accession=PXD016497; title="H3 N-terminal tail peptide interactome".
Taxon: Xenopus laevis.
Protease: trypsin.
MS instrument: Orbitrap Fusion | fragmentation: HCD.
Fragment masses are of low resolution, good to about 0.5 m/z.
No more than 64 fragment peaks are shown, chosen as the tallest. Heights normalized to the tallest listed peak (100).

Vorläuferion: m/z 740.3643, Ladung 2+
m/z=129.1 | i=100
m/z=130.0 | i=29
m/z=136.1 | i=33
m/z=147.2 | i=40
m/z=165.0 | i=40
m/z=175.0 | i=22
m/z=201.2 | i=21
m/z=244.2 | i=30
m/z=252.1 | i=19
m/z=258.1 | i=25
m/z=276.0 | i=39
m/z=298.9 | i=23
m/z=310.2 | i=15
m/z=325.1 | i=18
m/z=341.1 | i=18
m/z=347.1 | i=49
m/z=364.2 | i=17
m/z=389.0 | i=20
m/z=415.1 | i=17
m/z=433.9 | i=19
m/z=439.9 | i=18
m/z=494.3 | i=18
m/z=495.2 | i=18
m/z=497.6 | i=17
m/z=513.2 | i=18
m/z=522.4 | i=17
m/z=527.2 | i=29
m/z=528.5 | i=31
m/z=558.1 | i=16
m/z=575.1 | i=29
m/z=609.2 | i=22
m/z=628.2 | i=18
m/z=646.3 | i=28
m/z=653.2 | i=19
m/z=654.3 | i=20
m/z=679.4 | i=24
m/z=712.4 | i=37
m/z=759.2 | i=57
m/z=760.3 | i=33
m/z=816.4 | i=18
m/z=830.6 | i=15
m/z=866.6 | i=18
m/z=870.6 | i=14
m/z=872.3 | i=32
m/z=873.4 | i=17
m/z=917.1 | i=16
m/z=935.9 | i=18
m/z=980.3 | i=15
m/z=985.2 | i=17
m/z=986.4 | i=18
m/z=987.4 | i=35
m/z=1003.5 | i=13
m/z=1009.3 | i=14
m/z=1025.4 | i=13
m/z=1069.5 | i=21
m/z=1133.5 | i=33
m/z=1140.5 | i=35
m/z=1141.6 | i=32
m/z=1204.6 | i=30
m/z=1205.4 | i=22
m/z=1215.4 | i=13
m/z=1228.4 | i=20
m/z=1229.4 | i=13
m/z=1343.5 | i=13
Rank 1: M[+15.9949]QAM[+15.9949]NILAGELEK [confident]
Chemical formula: C61H106N16O22S2; Error: +2.1 ppm; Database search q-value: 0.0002; Measured neutral mass: 1478.714 Da; Stretches of unproven order: M1-Q2, G9-E10, L11-E12
What each peak is:
m/z=129.1 | i=100 | annotation=y1-H2O
m/z=130.0 | i=29 | annotation=unassigned
m/z=136.1 | i=33 | annotation=unassigned
m/z=147.2 | i=40 | annotation=y1
m/z=165.0 | i=40 | annotation=unassigned
m/z=175.0 | i=22 | annotation=unassigned
m/z=201.2 | i=21 | annotation=unassigned
m/z=244.2 | i=30 | annotation=unassigned
m/z=252.1 | i=19 | annotation=unassigned
m/z=258.1 | i=25 | annotation=b2-H2O or y2-H2O
m/z=276.0 | i=39 | annotation=b2 or y2
m/z=298.9 | i=23 | annotation=unassigned
m/z=310.2 | i=15 | annotation=unassigned
m/z=325.1 | i=18 | annotation=unassigned
m/z=341.1 | i=18 | annotation=unassigned
m/z=347.1 | i=49 | annotation=b3
m/z=364.2 | i=17 | annotation=unassigned
m/z=389.0 | i=20 | annotation=y3
m/z=415.1 | i=17 | annotation=unassigned
m/z=433.9 | i=19 | annotation=unassigned
m/z=439.9 | i=18 | annotation=unassigned
m/z=494.3 | i=18 | annotation=b4
m/z=495.2 | i=18 | annotation=unassigned
m/z=497.6 | i=17 | annotation=unassigned
m/z=513.2 | i=18 | annotation=unassigned
m/z=522.4 | i=17 | annotation=unassigned
m/z=527.2 | i=29 | annotation=unassigned
m/z=528.5 | i=31 | annotation=unassigned
m/z=558.1 | i=16 | annotation=unassigned
m/z=575.1 | i=29 | annotation=y5
m/z=609.2 | i=22 | annotation=unassigned
m/z=628.2 | i=18 | annotation=y6-H2O
m/z=646.3 | i=28 | annotation=y6
m/z=653.2 | i=19 | annotation=unassigned
m/z=654.3 | i=20 | annotation=unassigned
m/z=679.4 | i=24 | annotation=unassigned
m/z=712.4 | i=37 | annotation=unassigned
m/z=759.2 | i=57 | annotation=y7
m/z=760.3 | i=33 | annotation=y7 isotope
m/z=816.4 | i=18 | annotation=b7-H2O
m/z=830.6 | i=15 | annotation=unassigned
m/z=866.6 | i=18 | annotation=unassigned
m/z=870.6 | i=14 | annotation=unassigned
m/z=872.3 | i=32 | annotation=y8
m/z=873.4 | i=17 | annotation=y8 isotope
m/z=917.1 | i=16 | annotation=unassigned
m/z=935.9 | i=18 | annotation=unassigned
m/z=980.3 | i=15 | annotation=unassigned
m/z=985.2 | i=17 | annotation=unassigned
m/z=986.4 | i=18 | annotation=y9
m/z=987.4 | i=35 | annotation=unassigned
m/z=1003.5 | i=13 | annotation=unassigned
m/z=1009.3 | i=14 | annotation=unassigned
m/z=1025.4 | i=13 | annotation=unassigned
m/z=1069.5 | i=21 | annotation=unassigned
m/z=1133.5 | i=33 | annotation=y10
m/z=1140.5 | i=35 | annotation=unassigned
m/z=1141.6 | i=32 | annotation=unassigned
m/z=1204.6 | i=30 | annotation=y11
m/z=1205.4 | i=22 | annotation=y11 isotope
m/z=1215.4 | i=13 | annotation=unassigned
m/z=1228.4 | i=20 | annotation=unassigned
m/z=1229.4 | i=13 | annotation=unassigned
m/z=1343.5 | i=13 | annotation=unassigned